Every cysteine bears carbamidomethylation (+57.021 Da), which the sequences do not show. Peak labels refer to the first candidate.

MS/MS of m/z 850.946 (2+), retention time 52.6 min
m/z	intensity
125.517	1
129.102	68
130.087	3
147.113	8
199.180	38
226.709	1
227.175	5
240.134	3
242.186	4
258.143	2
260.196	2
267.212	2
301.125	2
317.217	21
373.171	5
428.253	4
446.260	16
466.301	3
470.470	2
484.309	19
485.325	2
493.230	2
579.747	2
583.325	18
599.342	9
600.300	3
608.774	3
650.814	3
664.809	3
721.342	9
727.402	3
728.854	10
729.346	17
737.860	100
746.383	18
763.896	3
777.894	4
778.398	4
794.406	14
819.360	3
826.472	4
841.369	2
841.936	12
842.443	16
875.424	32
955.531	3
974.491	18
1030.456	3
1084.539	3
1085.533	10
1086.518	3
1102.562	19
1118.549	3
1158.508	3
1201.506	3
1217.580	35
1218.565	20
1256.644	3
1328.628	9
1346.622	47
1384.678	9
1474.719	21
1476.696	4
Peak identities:
mz,ion
147.113,y1 +K
260.196,y2 +L
317.217,y3 +G
446.260,y4 +E
583.325,y5 +H
746.383,y6 +Y
875.424,y7 +E
974.491,y8 +V
1102.562,y9 +Q
1217.580,y10 +D
1346.622,y11 +E
1474.719,y12 +K
737.860,y12^2
794.406,y13^2 +I
227.175,b2 +LI
484.309,b4 +KE
599.342,b5 +D
727.402,b6 +Q
826.472,b7 +V
1384.678,b11
721.342,b12^2 +G
777.894,b13^2 +L
129.102,y1-18
130.087,y1-17
242.186,y2-18
428.253,y4-18
729.346,y6-17
1084.539,y9-18
1085.533,y9-17
1328.628,y11-18
664.809,y11-18^2
728.854,y12-18^2
466.301,b4-18
199.180,a2
841.936,precursor-18^2
842.443,precursor-17^2
240.134,KE-18 internal
258.143,KE internal
373.171,KED internal
778.398,b13^2+i
Top hit: LIKEDQVEYHEGLK (high, 99%)
Calculated monoisotopic mass: 1699.8781 Da
Bond coverage: 13 of 13
Taxon: Homo sapiens
Observed mass: 1699.877 Da
Order not fixed by the main ion series: none

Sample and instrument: Species sampled: Homo sapiens. Sample conditions: material: peripheral blood mononuclear cell nuclear extract; treatment: none (nuclear proteome); extract: nuclear extract, FASP digest; method: label-free, SAX fractionation; fraction: SAX pH 6. Proteolytic enzyme: trypsin. Peptide fragmentation: HCD.